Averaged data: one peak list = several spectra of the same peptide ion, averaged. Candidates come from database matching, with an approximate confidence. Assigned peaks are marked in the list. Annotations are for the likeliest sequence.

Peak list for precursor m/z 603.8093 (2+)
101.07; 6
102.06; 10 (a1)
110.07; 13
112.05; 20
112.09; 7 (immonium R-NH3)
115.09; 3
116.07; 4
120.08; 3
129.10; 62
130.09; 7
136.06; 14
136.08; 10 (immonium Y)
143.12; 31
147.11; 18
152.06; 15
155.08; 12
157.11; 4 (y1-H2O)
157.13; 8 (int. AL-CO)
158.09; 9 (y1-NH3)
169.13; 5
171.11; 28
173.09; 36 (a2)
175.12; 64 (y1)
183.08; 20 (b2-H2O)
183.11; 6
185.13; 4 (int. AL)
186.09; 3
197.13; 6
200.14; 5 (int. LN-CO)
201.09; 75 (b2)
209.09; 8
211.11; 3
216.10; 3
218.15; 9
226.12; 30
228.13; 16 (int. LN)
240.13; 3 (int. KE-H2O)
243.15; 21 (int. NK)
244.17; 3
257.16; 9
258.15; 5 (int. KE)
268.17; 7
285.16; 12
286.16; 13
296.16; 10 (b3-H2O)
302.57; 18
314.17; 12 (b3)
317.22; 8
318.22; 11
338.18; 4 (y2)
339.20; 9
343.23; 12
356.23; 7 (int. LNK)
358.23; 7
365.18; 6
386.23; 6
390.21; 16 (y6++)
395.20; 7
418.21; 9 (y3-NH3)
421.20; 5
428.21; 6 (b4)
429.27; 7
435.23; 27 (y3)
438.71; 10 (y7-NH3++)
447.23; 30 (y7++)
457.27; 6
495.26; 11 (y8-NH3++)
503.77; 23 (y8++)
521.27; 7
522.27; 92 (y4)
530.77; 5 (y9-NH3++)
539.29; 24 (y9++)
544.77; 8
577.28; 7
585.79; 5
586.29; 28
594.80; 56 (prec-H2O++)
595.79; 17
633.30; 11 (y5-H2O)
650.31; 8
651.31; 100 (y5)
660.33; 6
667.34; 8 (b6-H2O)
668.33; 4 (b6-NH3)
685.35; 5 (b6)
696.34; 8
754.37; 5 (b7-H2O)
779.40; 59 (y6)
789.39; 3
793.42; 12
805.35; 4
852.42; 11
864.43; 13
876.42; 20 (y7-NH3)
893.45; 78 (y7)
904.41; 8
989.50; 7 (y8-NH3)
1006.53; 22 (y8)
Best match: EALNKESPYR - high, 99%
Molecular formula: C52H83N15O18 | Matched intensity: 61% | Protein's organism: Escherichia coli | Residues the ladder does not order: none

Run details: Source species: Escherichia coli. Spectra were acquired by HCD fragmentation.